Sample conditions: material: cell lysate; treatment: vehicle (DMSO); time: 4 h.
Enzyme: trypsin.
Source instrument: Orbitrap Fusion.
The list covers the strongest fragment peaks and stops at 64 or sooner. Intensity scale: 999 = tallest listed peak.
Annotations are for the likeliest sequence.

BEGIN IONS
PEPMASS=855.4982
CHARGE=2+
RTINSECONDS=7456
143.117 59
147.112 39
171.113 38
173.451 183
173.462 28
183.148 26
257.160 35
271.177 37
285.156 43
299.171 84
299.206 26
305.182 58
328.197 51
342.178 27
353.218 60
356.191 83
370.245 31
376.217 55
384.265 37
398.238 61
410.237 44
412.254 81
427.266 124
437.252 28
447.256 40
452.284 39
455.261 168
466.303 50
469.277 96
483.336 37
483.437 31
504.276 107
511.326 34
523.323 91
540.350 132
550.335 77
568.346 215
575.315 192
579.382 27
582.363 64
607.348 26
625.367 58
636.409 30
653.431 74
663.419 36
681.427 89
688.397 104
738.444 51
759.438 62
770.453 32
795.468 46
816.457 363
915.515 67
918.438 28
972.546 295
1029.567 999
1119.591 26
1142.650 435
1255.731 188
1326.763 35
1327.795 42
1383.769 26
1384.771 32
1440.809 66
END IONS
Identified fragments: [(147.112, "y1 +K"), (305.182, "y3 +SA"), (376.217, "y4 +A"), (447.256, "y5 +A"), (504.276, "y6 +G"), (575.315, "y7 +A"), (688.397, "y8 +I"), (759.438, "y9 +A"), (816.457, "y10 +G"), (915.515, "y11 +V"), (972.546, "y12 +G"), (1029.567, "y13 +G"), (1142.650, "y14 +L"), (1255.731, "y15 +L"), (1326.763, "y16 +A"), (1383.769, "y17 +G"), (1440.809, "y18 +G"), (770.453, "y19++ +V"), (171.113, "b2 +GI"), (455.261, "b6"), (568.346, "b7 +L"), (681.427, "b8 +L"), (738.444, "b9 +G"), (795.468, "b10 +G"), (437.252, "b6-H2O"), (550.335, "b7-H2O"), (663.419, "b8-H2O"), (143.117, "a2"), (427.266, "a6"), (540.350, "a7"), (653.431, "a8"), (285.156, "internal VGGA"), (299.171, "internal GGAL"), (1384.771, "y17 iso1")]
Best candidate: GIVGGALLGGVGAIAGAASAK
Certainty: confident, 99%
Mods: none
Calculated monoisotopic mass: 1708.9836 Da
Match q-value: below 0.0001
Taxon: [Clostridium] asparagiforme
Order not shown by the fragments: G1-I2, S19-A20